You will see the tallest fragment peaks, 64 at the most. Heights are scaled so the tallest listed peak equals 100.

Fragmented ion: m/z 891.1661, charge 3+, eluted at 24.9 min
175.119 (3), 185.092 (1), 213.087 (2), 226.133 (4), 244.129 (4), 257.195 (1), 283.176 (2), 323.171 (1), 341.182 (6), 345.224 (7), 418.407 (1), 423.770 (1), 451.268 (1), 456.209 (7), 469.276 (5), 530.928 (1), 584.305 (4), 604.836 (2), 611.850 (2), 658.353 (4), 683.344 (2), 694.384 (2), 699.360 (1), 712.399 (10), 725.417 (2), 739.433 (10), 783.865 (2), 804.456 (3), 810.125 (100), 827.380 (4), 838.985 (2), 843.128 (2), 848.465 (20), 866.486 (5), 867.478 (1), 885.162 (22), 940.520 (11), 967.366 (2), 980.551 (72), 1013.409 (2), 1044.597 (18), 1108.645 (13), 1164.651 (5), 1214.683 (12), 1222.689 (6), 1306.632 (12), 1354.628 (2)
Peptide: KDPDKKPSVNVIQGPKPGKPTDLGR
Conf.: near certain, 98%
Modifications: none
Error: -2.0 ppm
Matched intensity: 85%
Backbone bonds with an ion: 12 of 24
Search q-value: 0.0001
Residues whose order the peaks leave open: P7-V11, I12-Q13, G14-K16, P17-K19, P20-D22, L23-G24
Marked peaks:
- y1, 175.119
- y3, 345.224
- y6, 658.353
- y9, 940.520
- y12, 1222.689
- y12(2+), 611.850
- y19(2+), 980.551
- y20(2+), 1044.597
- y21(2+), 1108.645
- y23(2+), 1214.683
- y23(3+), 810.125
- y24(3+), 848.465
- b2, 244.129
- b3, 341.182
- b4, 456.209
- b5, 584.305
- b6, 712.399
- b11(2+), 604.836
- b16(2+), 866.486
- b3-18, 323.171
- b6-18, 694.384
- p-18(3+), 885.162
- int. PS, 185.092
- int. DP, 213.087
- int. KK, 257.195
- int. GPK, 283.176
- int. PDKK, 469.276

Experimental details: The sample was sourced from Arabidopsis thaliana. Conditions of this sample: strain: PSB-D; material: cell suspension culture. Protein cleavage by trypsin. Note that the instrument was Q Exactive.